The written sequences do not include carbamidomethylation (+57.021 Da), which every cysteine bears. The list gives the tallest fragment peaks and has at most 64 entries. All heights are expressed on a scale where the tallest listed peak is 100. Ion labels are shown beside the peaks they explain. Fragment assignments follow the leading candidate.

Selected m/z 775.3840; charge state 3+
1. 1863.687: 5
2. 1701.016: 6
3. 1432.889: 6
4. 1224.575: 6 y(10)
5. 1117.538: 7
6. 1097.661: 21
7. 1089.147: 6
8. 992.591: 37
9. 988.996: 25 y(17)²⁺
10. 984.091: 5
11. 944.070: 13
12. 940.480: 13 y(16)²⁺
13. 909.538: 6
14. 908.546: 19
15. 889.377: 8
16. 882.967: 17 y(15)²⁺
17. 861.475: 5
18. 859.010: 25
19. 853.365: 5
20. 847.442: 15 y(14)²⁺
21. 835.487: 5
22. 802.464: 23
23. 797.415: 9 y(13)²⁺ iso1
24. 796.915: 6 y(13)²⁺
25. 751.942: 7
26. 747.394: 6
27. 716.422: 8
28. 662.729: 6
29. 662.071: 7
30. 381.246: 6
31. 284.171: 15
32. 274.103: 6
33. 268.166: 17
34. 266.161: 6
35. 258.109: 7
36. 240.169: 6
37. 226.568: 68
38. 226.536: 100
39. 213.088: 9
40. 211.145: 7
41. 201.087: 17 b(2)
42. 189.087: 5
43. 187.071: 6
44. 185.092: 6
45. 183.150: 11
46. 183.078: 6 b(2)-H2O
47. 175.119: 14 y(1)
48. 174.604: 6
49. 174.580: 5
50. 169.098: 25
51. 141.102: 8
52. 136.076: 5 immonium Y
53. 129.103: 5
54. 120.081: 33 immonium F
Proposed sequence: EAFPDATIVRPPIMFGYEDR (90%)
Modifications: none; Elemental formula: C106H158N26O31S; Mass error: -0.2 ppm; Explained intensity: 23%; Bond coverage: 8 of 19; Precursor neutral mass: 2323.130 Da; Order not fixed by the main ion series: E1-A2, I8-R10, P11-D19

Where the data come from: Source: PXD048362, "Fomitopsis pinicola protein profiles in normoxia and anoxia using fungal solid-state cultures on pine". Sample origin: Fomitopsis pinicola. Shotgun proteomics compared the brown-rot fungus Fomitopsis pinicola grown in solid-state culture on pine wood under normoxia (air) and anoxia (nitrogen). The aim was to characterise the molecular changes, including wood-degrading enzymes, induced by each atmosphere. Cleaved with trypsin. For these measurements the instrument was Orbitrap Exploris 480.